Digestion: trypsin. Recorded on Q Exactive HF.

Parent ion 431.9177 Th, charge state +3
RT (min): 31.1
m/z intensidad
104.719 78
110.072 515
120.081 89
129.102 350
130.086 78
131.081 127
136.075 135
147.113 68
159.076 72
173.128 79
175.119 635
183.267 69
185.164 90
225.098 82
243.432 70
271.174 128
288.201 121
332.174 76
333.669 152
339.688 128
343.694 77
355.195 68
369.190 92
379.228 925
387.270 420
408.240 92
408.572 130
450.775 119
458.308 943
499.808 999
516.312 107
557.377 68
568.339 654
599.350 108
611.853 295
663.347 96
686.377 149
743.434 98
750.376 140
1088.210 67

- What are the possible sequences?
  ASHVRDAVAVIR [99%]

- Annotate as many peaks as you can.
  499.808 y9++; 458.308 y4; 379.228 y10+++; 568.339 y10++; 175.119 y1; 110.072 imm(H); 387.270 y3; 611.853 y11++; 333.669 b6++; 408.572 y11+++ iso1; 271.174 y2-NH3; 131.081 a2; 288.201 y2; 743.434 y7; 408.240 y11+++; 369.190 b7++; 225.098 int(SH); 159.076 b2; 557.377 y5